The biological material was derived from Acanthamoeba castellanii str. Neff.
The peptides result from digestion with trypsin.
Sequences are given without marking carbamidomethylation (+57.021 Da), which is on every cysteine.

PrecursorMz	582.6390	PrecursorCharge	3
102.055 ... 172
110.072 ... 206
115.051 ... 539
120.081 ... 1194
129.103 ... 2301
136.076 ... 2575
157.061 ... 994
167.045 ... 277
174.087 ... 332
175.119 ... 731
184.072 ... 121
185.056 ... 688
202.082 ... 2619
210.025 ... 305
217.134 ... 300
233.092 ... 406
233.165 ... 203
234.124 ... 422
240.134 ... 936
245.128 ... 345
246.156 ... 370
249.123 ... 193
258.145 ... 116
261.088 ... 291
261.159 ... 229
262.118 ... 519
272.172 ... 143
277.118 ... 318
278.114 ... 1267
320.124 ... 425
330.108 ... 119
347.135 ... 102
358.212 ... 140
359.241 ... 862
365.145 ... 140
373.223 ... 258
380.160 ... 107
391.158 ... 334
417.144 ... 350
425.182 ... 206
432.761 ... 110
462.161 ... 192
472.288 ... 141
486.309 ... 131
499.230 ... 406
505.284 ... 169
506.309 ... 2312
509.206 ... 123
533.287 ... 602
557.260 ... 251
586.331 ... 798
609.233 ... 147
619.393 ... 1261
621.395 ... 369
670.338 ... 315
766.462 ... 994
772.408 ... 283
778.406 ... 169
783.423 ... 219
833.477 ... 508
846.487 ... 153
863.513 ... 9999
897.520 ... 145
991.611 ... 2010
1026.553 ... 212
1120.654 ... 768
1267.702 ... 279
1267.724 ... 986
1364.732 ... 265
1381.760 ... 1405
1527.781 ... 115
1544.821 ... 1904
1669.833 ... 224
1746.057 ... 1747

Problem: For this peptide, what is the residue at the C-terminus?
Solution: R, arginine.

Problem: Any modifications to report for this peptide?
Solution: None.

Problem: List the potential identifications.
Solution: SNYNFEKPFLFLAR - almost certain

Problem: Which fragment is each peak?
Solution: 102.055 imm(E); 120.081 imm(F); 136.076 imm(Y); 174.087 a2; 175.119 y1; 184.072 b2-H2O; 185.056 b2-NH3; 202.082 b2; 217.134 int(PF-CO); 233.165 int(FL-CO); 234.124 int(NF-CO); 240.134 int(EK-H2O); 245.128 int(PF); 246.156 y2; 249.123 int(FE-CO); 258.145 int(EK); 261.159 int(FL); 262.118 int(NF); 277.118 int(FE); 278.114 int(NY); 347.135 b3-H2O; 358.212 int(PFL); 359.241 y3; 365.145 b3; 373.223 int(KPF); 425.182 int(YNF); 462.161 b4-NH3; 486.309 int(KPFL); 505.284 int(PFLF); 506.309 y4; 609.233 b5-NH3; 619.393 y5; 766.462 y6; 846.487 y7-NH3; 863.513 y7; 991.611 y8; 1120.654 y9; 1267.724 y10; 1364.732 y11-NH3; 1381.760 y11; 1544.821 y12

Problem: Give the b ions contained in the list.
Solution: b2 and b3.